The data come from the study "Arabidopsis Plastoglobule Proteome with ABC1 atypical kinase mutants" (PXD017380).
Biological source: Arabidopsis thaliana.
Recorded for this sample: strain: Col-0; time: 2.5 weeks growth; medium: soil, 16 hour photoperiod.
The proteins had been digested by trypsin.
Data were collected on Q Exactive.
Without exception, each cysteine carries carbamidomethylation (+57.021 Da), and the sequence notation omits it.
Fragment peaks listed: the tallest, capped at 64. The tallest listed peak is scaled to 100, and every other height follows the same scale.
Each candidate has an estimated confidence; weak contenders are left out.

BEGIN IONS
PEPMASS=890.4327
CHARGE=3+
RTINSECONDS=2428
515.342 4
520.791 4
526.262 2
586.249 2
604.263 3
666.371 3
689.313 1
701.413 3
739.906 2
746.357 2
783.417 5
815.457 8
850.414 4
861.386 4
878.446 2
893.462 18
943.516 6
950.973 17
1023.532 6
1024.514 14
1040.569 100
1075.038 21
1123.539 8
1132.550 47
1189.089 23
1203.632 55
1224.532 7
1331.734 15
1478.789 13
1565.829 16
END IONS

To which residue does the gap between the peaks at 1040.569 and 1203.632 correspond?
The distance between the peaks is 163.063, which fits the residue mass of tyrosine (Y), 163.063.

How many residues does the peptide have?
A total of 21 residues.

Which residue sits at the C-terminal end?
Residue: arginine (R).

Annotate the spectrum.
y5 = 701.41 | y6 = 815.46 | y7 = 943.52 | y8 = 1040.57 | y8++ = 520.79 | y9 = 1203.63 | y10 = 1331.73 | y10++ = 666.37 | y11 = 1478.79 | y11++ = 739.91 | y12 = 1565.83 | y12++ = 783.42 | y14++ = 893.46 | y15++ = 950.97 | y16++ = 1024.51 | y17++ = 1075.04 | y18++ = 1132.55 | y19++ = 1189.09 | y8-NH3 = 1023.53 | y18-H2O++ = 1123.54 | b5-H2O = 604.26

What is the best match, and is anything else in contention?
1. EYIDTFDGYSFKYPQNWIQVR, almost certain, 99%

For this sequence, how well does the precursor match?
Theory gives m/z 890.4272; the error is then +6.2 ppm.

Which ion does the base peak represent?
Identity of m/z 1040.569: y8 - the last 8 residues (PQNWIQVR), charge 1+.